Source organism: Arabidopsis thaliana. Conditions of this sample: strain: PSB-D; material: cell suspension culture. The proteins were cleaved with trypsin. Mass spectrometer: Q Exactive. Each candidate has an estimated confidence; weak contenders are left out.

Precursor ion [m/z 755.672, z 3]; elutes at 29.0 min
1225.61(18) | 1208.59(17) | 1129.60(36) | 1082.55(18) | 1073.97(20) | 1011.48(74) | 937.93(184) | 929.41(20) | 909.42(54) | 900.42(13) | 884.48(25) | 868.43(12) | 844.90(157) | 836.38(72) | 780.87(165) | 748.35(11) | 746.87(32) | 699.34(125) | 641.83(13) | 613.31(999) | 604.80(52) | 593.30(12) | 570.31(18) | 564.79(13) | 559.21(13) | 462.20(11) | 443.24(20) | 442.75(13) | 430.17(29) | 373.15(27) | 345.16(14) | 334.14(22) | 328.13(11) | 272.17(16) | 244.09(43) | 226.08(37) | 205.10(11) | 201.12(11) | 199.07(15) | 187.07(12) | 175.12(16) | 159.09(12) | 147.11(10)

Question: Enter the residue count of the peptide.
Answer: 20 residues in total.

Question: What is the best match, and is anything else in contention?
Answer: ENFGEQYGDPGWGQSQGRPR, very high

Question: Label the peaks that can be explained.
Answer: 613.31 y11^2, 937.93 y17^2, 780.87 y14^2, 844.90 y15^2, 699.34 y13^2, 836.38 y15-NH3^2, 909.42 y16^2, 604.80 y11-NH3^2, 244.09 b2, 226.08 b2-H2O, 430.17 b4-H2O, 373.15 b3-H2O, 334.14 int(FGE), 443.24 y8^2, 929.41 y17-NH3^2, 1225.61 y11, 1208.59 y11-NH3, 272.17 y2, 175.12 y1, 559.21 b5-H2O, 564.79 y10^2, 900.42 y16-H2O^2, 187.07 int(GE), 205.10 int(FG), 462.20 int(FGEQ)